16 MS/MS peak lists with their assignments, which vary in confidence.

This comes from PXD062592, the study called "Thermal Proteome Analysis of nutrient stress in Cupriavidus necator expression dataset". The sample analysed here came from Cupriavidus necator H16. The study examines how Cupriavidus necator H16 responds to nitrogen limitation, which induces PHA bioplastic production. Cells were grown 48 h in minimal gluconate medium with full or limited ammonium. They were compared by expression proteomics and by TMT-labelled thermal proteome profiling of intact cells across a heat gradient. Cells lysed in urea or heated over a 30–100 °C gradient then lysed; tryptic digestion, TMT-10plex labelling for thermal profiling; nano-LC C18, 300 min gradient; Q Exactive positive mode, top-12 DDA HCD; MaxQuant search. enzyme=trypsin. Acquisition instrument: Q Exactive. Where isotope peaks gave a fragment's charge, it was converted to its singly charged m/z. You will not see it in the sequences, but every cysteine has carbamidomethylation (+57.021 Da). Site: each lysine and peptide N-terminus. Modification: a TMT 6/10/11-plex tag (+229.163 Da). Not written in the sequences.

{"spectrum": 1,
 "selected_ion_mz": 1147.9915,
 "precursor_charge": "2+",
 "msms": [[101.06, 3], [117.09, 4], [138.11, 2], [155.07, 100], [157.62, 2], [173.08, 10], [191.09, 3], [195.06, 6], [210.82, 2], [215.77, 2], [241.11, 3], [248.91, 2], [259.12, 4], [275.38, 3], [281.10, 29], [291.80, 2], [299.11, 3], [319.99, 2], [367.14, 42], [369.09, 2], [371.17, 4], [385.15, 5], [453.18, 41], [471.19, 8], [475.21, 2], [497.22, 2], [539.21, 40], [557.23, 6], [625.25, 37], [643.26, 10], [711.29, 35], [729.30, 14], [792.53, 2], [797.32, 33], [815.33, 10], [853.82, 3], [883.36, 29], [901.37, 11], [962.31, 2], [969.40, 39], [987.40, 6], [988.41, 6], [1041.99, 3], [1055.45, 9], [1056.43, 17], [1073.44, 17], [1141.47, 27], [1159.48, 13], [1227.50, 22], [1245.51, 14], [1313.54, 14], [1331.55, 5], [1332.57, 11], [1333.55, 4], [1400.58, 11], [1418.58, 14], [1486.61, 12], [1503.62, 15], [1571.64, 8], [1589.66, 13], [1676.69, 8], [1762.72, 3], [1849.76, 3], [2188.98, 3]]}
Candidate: unidentified
Neutral mass: 2293.968 Da

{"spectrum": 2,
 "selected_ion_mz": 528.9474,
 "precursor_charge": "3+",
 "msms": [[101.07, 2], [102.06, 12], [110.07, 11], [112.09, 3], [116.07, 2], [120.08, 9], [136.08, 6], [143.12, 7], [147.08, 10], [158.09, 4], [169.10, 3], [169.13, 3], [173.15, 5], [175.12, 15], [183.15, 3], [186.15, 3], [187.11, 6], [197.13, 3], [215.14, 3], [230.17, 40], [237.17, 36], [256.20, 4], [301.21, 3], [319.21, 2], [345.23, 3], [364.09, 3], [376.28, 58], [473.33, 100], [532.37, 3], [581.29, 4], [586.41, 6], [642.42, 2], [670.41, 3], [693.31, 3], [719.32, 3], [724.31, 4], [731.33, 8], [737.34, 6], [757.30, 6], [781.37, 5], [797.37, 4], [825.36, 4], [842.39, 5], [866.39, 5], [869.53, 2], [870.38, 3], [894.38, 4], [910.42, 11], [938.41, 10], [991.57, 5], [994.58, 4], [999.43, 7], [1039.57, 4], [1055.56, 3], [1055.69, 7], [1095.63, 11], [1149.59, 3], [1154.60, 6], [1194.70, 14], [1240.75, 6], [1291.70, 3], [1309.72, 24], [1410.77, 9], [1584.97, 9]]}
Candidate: not identified
Neutral mass: 1583.820 Da

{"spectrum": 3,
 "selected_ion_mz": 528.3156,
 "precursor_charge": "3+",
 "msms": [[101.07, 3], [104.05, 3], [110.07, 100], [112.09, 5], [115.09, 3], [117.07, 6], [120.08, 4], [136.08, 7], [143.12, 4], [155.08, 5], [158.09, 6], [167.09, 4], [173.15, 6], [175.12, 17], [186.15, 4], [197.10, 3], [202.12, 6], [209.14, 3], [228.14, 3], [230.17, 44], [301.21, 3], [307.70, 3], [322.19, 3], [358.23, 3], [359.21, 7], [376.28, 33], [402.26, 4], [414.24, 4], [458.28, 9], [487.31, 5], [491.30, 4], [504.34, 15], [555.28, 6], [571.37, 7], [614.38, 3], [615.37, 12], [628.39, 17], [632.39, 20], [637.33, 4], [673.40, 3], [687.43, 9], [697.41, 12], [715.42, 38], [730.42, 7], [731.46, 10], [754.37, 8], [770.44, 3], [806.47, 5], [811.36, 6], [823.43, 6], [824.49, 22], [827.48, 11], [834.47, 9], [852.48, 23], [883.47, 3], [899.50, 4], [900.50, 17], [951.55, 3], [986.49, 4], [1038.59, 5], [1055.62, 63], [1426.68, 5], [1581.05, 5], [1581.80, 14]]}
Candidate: EVLGSHVQQK (0.99)
Modifications: only the fixed ones; Taxon: Cupriavidus necator; Neutral mass: 1581.925 Da
Fragment assignments: 101.07 imm(Q), 110.07 imm(H), 228.14 int(VQ), 230.17 intact tag, 359.21 b1, 376.28 y1, 458.28 b2, 487.31 y2-17, 504.34 y2, 571.37 b3, 614.38 y3-18, 615.37 y3-17, 628.39 b4, 632.39 y3, 687.43 a5, 697.41 b5-18, 715.42 b5, 731.46 y4, 824.49 a6, 834.47 b6-18, 852.48 b6, 951.55 b7

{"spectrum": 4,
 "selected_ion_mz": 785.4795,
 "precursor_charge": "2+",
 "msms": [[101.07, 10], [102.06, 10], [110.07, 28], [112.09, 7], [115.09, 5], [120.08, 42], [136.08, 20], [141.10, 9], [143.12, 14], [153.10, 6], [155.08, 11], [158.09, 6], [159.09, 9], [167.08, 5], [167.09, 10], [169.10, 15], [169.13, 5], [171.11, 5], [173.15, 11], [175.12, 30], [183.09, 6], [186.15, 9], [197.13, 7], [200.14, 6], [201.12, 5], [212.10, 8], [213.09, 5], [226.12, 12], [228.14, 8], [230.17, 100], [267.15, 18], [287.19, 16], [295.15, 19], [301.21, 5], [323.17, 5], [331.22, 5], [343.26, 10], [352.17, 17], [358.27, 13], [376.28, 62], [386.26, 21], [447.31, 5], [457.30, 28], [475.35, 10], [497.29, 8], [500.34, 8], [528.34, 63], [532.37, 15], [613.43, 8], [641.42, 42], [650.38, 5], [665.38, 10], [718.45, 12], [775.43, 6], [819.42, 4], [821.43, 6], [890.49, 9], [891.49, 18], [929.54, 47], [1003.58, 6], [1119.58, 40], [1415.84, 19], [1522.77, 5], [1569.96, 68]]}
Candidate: GVAALPNWGVK (0.99)
Modifications: only the fixed ones; Taxon: Cupriavidus necator; Neutral mass: 1568.944 Da
Fragment assignments: 159.09 imm(W), 230.17 intact tag, 287.19 b1, 358.27 a2, 376.28 y1, 386.26 b2, 457.30 b3, 475.35 y2, 500.34 a4, 528.34 b4, 532.37 y3, 613.43 a5, 641.42 b5, 718.45 y4, 929.54 y6, 1569.96 precursor

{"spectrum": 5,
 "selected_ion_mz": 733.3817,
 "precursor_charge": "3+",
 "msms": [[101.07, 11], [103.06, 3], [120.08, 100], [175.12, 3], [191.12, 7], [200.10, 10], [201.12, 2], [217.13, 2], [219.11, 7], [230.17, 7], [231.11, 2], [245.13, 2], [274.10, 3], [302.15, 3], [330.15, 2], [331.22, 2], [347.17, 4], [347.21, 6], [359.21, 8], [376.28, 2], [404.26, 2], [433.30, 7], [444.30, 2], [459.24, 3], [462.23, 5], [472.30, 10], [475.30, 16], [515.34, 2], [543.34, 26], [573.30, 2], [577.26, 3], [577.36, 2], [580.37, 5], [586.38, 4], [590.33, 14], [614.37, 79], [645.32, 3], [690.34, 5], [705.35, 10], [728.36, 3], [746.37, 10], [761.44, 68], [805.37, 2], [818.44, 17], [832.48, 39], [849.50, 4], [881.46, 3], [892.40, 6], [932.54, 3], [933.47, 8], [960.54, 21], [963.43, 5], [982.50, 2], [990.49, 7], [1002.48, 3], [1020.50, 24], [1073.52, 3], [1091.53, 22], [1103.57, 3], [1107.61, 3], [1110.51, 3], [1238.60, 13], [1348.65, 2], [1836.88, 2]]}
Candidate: no confident match
Neutral mass: 2197.123 Da

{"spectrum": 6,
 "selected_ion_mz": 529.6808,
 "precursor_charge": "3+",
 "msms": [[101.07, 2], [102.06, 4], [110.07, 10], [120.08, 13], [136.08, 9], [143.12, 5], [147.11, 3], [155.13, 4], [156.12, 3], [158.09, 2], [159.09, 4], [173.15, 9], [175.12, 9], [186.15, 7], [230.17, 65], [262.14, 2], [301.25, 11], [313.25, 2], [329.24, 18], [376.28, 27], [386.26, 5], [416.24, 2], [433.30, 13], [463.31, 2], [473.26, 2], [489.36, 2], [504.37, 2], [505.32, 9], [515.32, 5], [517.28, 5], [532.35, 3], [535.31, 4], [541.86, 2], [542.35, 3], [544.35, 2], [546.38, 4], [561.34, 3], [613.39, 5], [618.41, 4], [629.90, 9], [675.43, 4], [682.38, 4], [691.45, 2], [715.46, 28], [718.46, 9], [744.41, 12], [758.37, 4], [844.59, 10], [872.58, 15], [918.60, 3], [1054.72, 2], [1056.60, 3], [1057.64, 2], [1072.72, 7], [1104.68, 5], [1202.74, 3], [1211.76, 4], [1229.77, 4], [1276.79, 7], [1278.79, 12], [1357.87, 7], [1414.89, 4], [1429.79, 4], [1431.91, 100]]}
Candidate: VWKPLEK (0.95)
Modifications: only the fixed ones; Taxon: Cupriavidus necator; Neutral mass: 1586.021 Da
Fragment assignments: 102.06 imm(E), 159.09 imm(W), 230.17 intact tag, 301.25 a1, 329.24 b1, 376.28 y1, 505.32 y2, 515.32 b2, 541.86 b5^2, 618.41 y3, 629.90 y6^2, 715.46 y4, 844.59 a3, 872.58 b3, 1072.72 y5, 1211.76 b6

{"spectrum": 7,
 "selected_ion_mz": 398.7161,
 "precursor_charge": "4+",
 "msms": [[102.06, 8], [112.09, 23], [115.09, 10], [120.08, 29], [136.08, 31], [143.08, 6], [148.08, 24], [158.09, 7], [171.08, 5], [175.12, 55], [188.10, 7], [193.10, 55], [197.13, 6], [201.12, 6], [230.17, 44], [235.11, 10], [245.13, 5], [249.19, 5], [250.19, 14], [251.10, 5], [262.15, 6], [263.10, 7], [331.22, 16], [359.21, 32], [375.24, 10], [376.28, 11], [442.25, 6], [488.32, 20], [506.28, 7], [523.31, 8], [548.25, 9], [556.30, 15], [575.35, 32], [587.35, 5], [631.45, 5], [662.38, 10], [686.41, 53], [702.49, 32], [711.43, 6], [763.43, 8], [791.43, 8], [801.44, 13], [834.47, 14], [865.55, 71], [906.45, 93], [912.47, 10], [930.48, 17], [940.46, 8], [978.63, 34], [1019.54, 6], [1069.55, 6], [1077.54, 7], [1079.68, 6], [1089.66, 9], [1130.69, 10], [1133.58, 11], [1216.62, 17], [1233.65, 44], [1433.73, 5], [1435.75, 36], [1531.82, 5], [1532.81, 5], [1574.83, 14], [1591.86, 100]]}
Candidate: EFREDLNQRR (0.98)
Modifications: only the fixed ones; Taxon: Cupriavidus necator; Neutral mass: 1590.835 Da
Fragment assignments: 102.06 imm(E), 112.09 imm(R-17), 120.08 imm(F), 158.09 y1-17, 175.12 y1, 230.17 intact tag, 331.22 y2, 359.21 b1, 442.25 y3-17, 506.28 b2, 548.25 int(FRED), 556.30 y4-17, 662.38 b3, 686.41 y5, 763.43 a4, 791.43 b4, 801.44 y6, 906.45 b5, 912.47 y7-18, 930.48 y7, 1019.54 b6, 1069.55 y8-17, 1133.58 b7, 1216.62 y9-17, 1233.65 y9, 1591.86 precursor

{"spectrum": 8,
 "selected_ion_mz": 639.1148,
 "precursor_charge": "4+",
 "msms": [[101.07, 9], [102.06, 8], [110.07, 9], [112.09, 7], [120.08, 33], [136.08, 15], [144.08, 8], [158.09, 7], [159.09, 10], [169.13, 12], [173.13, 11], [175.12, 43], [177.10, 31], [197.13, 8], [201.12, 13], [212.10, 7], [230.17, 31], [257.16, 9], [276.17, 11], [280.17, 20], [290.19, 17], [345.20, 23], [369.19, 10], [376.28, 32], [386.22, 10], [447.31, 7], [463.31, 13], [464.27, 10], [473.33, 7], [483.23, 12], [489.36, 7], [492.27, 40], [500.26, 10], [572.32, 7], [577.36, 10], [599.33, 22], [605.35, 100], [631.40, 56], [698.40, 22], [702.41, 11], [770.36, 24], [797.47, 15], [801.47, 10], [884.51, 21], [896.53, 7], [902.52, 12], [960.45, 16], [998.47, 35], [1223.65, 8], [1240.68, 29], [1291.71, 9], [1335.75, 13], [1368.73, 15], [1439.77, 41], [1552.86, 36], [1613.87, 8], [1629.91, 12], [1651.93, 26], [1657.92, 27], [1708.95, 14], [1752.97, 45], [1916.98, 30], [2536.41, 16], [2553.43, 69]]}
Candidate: unassigned
Neutral mass: 2552.430 Da

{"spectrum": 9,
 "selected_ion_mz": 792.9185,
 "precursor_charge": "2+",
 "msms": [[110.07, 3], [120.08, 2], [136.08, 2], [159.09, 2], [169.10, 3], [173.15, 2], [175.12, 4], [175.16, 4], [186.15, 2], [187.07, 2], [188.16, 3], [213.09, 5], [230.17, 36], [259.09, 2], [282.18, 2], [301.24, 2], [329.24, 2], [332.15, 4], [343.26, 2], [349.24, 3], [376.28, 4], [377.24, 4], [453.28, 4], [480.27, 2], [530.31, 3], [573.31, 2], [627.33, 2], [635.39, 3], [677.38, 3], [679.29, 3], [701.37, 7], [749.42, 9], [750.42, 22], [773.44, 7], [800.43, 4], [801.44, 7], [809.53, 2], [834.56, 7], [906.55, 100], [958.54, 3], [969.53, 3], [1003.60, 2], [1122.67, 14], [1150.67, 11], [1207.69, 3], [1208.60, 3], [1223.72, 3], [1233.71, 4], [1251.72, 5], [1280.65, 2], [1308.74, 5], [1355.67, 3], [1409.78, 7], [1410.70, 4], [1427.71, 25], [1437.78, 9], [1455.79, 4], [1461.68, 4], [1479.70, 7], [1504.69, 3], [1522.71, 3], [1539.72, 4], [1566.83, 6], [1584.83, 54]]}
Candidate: unknown
Neutral mass: 1583.822 Da

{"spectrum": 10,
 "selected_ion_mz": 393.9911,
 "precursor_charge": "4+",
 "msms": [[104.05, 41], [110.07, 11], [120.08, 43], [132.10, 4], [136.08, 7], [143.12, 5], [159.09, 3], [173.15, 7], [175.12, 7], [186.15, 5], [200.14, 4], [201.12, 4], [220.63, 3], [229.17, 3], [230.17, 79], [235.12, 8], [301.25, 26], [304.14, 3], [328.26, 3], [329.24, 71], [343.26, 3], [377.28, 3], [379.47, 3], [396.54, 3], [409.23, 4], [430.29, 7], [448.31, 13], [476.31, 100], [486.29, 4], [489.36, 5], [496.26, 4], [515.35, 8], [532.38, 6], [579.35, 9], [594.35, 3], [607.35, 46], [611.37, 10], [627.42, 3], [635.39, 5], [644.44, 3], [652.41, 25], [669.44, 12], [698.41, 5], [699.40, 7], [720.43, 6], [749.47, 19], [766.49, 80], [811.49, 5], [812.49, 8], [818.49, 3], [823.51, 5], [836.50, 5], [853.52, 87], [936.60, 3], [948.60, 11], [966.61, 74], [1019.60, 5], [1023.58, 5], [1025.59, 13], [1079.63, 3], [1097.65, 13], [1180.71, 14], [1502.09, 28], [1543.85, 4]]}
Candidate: VFMLSPHRK (0.95)
Modifications: only the fixed ones; Taxon: Cupriavidus necator; Neutral mass: 1571.935 Da
Fragment assignments: 104.05 imm(M), 110.07 imm(H), 120.08 imm(F), 201.12 int(LS), 230.17 intact tag, 235.12 int(PH), 301.25 a1, 329.24 b1, 448.31 a2, 476.31 b2, 515.35 y2-17, 532.38 y2, 579.35 a3, 607.35 b3, 652.41 y3-17, 669.44 y3, 720.43 b4, 749.47 y4-17, 766.49 y4, 836.50 y5-17, 853.52 y5, 948.60 y6-18, 966.61 y6, 1023.58 b7-18, 1079.63 y7-18, 1097.65 y7

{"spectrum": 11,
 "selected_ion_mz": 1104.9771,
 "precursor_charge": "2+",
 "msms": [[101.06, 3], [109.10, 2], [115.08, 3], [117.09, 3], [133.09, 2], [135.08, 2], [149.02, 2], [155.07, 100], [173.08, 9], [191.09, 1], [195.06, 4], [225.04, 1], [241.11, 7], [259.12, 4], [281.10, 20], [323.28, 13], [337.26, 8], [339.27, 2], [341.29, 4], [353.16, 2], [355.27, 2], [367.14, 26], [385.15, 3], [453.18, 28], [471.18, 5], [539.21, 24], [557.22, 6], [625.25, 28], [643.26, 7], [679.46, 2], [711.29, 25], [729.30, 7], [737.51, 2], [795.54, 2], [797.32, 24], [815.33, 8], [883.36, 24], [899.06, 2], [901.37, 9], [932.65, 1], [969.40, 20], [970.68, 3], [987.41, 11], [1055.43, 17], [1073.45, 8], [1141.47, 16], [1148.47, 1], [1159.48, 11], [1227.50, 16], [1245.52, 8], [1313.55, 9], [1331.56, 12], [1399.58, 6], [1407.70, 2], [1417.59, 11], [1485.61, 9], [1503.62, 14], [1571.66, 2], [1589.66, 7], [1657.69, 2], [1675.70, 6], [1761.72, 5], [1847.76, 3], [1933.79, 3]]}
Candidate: unassigned
Neutral mass: 2207.940 Da

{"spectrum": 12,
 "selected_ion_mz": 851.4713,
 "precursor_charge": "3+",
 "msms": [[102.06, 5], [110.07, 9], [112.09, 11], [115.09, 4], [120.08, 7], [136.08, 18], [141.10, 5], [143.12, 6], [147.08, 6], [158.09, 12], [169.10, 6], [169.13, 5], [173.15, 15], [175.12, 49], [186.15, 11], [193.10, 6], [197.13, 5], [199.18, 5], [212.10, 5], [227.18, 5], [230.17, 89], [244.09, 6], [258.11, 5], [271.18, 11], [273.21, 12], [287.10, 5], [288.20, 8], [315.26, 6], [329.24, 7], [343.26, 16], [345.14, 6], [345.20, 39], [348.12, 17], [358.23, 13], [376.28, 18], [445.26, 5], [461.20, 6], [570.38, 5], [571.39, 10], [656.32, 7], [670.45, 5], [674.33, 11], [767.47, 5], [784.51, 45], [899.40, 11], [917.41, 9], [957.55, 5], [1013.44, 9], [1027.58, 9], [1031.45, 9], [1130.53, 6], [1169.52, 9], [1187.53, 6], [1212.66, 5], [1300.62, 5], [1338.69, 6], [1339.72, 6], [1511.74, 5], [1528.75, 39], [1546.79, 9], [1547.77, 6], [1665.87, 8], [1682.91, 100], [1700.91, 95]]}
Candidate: not identified
Neutral mass: 2551.392 Da

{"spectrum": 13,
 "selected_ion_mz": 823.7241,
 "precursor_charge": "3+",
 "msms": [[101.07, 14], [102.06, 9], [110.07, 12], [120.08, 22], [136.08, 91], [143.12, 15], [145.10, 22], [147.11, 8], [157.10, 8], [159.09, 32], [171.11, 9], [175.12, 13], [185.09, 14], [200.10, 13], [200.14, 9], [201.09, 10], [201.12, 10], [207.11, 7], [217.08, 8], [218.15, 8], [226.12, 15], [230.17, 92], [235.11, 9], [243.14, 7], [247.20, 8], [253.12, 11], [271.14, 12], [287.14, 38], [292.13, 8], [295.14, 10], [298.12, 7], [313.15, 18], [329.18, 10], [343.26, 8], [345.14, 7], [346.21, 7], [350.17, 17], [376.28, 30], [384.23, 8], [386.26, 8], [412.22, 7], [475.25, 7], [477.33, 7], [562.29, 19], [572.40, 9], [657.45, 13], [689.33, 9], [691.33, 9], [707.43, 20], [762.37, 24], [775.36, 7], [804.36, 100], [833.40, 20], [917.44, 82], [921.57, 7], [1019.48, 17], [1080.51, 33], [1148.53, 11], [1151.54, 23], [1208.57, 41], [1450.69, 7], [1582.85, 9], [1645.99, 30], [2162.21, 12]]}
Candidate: no peptide assigned
Neutral mass: 2468.150 Da

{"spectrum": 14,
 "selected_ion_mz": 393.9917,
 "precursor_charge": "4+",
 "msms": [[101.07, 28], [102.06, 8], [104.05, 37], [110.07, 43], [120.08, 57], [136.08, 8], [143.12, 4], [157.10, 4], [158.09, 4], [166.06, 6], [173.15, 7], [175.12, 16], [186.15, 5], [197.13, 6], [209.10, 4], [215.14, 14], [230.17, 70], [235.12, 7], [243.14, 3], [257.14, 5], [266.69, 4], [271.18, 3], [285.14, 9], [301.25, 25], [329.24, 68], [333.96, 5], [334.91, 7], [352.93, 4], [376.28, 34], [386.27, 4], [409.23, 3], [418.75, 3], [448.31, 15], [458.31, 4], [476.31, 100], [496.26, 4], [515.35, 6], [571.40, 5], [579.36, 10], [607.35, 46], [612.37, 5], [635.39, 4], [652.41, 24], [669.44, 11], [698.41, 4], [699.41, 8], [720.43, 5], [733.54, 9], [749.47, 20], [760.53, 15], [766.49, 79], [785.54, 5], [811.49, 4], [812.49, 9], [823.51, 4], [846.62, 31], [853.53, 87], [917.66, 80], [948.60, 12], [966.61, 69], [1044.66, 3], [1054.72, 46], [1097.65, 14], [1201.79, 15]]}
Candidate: VFMLSPHRK (0.99)
Modifications: only the fixed ones; Taxon: Cupriavidus necator; Neutral mass: 1571.938 Da
Fragment assignments: 104.05 imm(M), 110.07 imm(H), 120.08 imm(F), 230.17 intact tag, 235.12 int(PH), 266.69 y2^2, 301.25 a1, 329.24 b1, 376.28 y1, 418.75 y5-17^2, 448.31 a2, 476.31 b2, 515.35 y2-17, 579.36 a3, 607.35 b3, 652.41 y3-17, 669.44 y3, 720.43 b4, 749.47 y4-17, 766.49 y4, 853.53 y5, 948.60 y6-18, 966.61 y6, 1097.65 y7

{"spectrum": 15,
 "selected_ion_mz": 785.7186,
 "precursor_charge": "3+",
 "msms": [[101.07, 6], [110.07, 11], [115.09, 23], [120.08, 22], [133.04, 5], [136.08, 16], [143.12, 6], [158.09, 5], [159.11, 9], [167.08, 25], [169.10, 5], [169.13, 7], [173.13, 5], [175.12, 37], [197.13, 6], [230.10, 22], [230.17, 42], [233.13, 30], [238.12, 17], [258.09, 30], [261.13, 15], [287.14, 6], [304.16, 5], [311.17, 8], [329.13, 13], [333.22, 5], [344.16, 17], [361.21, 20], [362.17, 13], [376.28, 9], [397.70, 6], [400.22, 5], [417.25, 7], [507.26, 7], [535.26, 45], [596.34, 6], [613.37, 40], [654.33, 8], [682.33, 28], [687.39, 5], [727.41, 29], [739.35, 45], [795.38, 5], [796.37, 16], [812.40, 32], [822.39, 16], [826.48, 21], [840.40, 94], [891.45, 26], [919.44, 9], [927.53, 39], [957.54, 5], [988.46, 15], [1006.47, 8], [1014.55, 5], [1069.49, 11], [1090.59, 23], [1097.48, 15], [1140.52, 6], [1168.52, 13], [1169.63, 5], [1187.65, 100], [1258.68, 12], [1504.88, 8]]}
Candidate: unassigned
Neutral mass: 2354.134 Da

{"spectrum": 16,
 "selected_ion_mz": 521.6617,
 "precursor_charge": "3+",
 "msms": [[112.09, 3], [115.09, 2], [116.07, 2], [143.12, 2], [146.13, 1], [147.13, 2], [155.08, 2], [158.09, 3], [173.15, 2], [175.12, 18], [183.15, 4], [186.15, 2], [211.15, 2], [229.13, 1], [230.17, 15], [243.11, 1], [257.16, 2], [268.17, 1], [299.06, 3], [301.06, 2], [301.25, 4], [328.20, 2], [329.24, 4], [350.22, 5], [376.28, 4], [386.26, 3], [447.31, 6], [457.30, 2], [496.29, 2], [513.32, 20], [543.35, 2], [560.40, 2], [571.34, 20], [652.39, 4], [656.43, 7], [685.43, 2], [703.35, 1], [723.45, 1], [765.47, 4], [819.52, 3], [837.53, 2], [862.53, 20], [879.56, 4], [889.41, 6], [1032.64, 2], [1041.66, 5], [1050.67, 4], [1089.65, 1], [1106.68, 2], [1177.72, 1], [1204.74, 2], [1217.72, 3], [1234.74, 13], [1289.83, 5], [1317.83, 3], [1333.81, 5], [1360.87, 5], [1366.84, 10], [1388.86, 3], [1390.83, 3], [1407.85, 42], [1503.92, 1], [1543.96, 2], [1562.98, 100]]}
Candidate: VGAGGLPLRPGIAR (0.99)
Modifications: only the fixed ones; Neutral mass: 1561.963 Da
Fragment assignments: 112.09 imm(R-17), 158.09 y1-17, 175.12 y1, 229.13 y2-17, 230.17 intact tag, 243.11 int(GAGG), 257.16 y5^2, 268.17 int(GLP), 301.25 a1, 329.24 b1, 386.26 b2, 457.30 b3, 496.29 y5-17, 513.32 y5, 543.35 a5, 571.34 b5, 652.39 y6-17, 765.47 y7-17, 862.53 y8-17, 879.56 y8, 1050.67 b9, 1089.65 y11-17, 1106.68 y11, 1177.72 y12, 1204.74 b11, 1217.72 y13-17, 1234.74 y13, 1289.83 a12, 1317.83 b12, 1360.87 a13, 1388.86 b13, 1562.98 precursor